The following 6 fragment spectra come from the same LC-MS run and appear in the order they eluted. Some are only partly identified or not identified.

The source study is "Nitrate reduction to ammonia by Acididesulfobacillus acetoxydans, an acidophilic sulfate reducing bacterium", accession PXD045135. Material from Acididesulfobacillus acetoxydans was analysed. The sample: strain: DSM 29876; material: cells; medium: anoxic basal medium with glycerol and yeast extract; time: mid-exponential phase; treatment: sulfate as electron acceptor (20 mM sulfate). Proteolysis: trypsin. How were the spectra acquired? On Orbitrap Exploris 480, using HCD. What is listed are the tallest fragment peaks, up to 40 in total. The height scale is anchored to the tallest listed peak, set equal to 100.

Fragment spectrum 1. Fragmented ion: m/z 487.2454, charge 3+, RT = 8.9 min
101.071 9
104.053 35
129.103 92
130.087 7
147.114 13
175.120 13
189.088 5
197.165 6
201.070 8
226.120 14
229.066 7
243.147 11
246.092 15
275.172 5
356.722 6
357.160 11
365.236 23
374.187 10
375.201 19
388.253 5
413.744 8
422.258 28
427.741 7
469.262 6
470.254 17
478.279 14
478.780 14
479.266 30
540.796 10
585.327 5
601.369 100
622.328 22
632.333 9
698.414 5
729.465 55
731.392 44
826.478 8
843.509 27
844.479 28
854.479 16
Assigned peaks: 175.120 y1, 540.796 y8++, 622.328 y9++, 189.088 a2
What it could be:
- SEYYLSREKER [very likely]
Likely also present: KLVEDLQK, 2+, precursor 486.79. Ions: 147.114 y1, 275.172 y2, 388.253 y3, 585.327 b5, 731.392 y6, 844.479 y7

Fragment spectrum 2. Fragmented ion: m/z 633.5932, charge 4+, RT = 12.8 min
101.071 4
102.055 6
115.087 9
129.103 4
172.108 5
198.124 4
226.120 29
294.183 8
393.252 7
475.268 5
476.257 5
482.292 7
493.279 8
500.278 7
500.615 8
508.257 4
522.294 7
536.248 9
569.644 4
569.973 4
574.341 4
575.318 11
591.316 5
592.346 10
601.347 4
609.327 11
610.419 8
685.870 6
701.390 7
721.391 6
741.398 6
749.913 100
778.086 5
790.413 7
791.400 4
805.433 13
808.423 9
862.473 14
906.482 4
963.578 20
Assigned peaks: 963.578 y9, 482.292 y9++, 601.347 y11++, 701.390 y13++, 749.913 y14++, 500.278 y14+++, 862.473 y16++, 575.318 y16+++, 778.086 y22+++, 493.279 b5, 592.346 b6, 721.391 b7, 808.423 b8, 129.103 y1-H2O, 741.398 y14-NH3++, 805.433 y15-NH3++, 475.268 b5-H2O, 476.257 b5-NH3, 574.341 b6-H2O, 790.413 b8-H2O, 791.400 b8-NH3, 101.071 a1, 172.108 a2, 198.124 internal PQ-CO, 226.120 internal PQ, 294.183 internal PPV, 393.252 internal PPVV, 522.294 internal PPVVE, 536.248 internal PAETH, 609.327 internal PPVVES, 102.055 imm(E), 500.615 y14+++ 13C
What it could be:
- QAPPVVESPQPAETHPQGAPPLRK [very likely]

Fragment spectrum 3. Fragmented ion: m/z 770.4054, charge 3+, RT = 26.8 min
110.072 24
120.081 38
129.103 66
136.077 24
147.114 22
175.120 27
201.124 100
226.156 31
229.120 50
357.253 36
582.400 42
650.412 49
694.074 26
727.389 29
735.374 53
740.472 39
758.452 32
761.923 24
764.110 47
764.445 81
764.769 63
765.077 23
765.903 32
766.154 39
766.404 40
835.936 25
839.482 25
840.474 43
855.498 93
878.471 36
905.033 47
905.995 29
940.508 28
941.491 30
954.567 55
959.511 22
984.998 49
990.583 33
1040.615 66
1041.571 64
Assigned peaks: 175.120 y1, 650.412 y5, 735.374 y13++, 727.389 b6, 840.474 b7, 110.072 imm(H), 136.077 imm(Y)
What it could be:
- EYLAHLIPEGGYNAMPKLHR [toss-up]

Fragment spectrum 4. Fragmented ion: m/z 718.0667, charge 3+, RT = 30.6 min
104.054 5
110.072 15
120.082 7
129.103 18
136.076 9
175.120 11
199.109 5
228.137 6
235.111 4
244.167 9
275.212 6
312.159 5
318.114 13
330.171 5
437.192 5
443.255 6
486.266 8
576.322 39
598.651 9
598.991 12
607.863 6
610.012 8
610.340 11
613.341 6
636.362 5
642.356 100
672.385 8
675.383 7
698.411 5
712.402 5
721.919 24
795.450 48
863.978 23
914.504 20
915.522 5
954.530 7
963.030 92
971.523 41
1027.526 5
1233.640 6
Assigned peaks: 175.120 y1, 607.863 y10++, 672.385 y11++, 721.919 y12++, 795.450 y13++, 863.978 y14++, 914.504 y15++, 963.030 y16++, 642.356 y16+++, 675.383 y17+++, 228.137 b3, 971.523 y8-NH3, 486.266 y8-NH3++, 954.530 y16-NH3++, 712.402 prec-NH3+++, 199.109 internal PT, 104.054 imm(M), 110.072 imm(H), 120.082 imm(F)
What it could be:
- AGVPTHFVELLGERQMLVR [very likely]

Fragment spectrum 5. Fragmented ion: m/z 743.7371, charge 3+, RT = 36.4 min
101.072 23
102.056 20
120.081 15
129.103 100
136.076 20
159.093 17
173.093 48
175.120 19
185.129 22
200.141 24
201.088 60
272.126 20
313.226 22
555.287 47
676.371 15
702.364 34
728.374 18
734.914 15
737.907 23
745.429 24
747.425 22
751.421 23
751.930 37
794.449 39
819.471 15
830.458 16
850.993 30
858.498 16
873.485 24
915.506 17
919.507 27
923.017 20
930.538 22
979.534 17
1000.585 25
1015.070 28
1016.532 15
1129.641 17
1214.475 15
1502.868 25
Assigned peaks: 919.507 y9, 737.907 y14++, 794.449 y15++, 850.993 y16++, 979.534 y18++, 1015.070 y19++, 201.088 b2, 272.126 b3, 129.103 y1-H2O, 200.141 y2-H2O, 313.226 y3-H2O, 173.093 a2, 101.072 imm(Q), 102.056 imm(E), 120.081 imm(F)
What it could be:
- AEAEQIIAELNKGANFAQLAK [very likely]

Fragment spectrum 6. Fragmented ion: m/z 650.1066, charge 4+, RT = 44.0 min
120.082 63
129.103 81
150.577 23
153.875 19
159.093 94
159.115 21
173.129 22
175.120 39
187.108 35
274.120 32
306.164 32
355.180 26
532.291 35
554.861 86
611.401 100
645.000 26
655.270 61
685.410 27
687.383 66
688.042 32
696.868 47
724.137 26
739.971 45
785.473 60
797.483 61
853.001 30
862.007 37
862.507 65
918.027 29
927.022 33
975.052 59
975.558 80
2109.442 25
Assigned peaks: 175.120 y1, 554.861 y9++, 611.401 y10++, 739.971 y13++, 797.483 y14++, 862.007 y15++, 975.052 y17++, 187.108 b2, 853.001 y15-H2O++, 355.180 b3-H2O, 159.115 a2, 274.120 internal SW, 120.082 imm(F), 159.093 imm(W), 862.507 y15++ 13C, 975.558 y17++ 13C
What it could be:
- VSWFEPEEDGSILGQLIRPLRR [very likely]